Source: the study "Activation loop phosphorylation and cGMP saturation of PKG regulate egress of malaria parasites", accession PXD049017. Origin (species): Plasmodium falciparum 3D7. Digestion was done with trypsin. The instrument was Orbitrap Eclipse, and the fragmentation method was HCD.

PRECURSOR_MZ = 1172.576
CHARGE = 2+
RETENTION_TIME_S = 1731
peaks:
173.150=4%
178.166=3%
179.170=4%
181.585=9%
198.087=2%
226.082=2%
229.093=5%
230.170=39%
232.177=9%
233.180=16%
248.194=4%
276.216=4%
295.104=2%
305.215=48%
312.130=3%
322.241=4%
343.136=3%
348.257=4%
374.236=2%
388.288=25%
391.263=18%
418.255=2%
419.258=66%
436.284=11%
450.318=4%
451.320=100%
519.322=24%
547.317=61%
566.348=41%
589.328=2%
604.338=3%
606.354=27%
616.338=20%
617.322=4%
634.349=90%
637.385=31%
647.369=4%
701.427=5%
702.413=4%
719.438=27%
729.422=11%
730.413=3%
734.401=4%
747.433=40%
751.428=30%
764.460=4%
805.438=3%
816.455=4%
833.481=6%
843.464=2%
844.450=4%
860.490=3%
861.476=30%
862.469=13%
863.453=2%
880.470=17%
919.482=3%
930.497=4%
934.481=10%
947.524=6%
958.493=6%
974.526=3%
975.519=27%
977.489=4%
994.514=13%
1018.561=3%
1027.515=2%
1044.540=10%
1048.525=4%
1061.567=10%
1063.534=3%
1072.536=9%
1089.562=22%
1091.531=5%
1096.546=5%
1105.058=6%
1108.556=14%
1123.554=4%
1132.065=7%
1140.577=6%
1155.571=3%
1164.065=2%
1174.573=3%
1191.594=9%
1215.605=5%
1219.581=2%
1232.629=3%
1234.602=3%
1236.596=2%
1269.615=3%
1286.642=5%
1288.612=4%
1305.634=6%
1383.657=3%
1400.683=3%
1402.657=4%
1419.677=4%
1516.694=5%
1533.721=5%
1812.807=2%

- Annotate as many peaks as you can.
  451.320 y1
566.348 y2
637.385 y3
751.428 y4
880.470 y5
994.514 y6
1108.556 y7
419.258 b1
547.317 b2
634.349 b3
747.433 b4
861.476 b5
975.519 b6
1089.562 b7
1236.596 b8
734.401 y4-NH3
977.489 y6-NH3
1091.531 y7-NH3
1191.594 y8-CH4SO
1305.634 y9-CH4SO
1419.677 y10-CH4SO
1533.721 y11-CH4SO
616.338 b3-H2O
617.322 b3-NH3
729.422 b4-H2O
730.413 b4-NH3
843.464 b5-H2O
844.450 b5-NH3
958.493 b6-NH3
1072.536 b7-NH3
1219.581 b8-NH3
1286.642 b9-CH4SO
1400.683 b10-CH4SO
391.263 a1
519.322 a2
606.354 a3
719.438 a4
833.481 a5
947.524 a6
1061.567 a7
1140.577 prec-CH4SO^2+
1164.065 prec-NH3^2+
229.093 internal NN
343.136 internal NNN
305.215 whole tag

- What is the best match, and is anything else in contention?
  (tmtpro)-NQSINNNM(ox)NNENADK(tmtpro)
Reliability: 0.99
Other candidates: -

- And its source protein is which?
  Rhoptry neck protein 4 (PF3D7_1116000, Q8IIK5), residues 205 to 219.

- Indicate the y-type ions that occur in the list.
  y1, y2, y3, y4, y5, y6 and y7.

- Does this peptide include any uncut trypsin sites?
  No missed cleavages.

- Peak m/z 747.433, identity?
  The signal at m/z 747.433 is annotated b4: the first 4 residues (NQSI), charge 1+.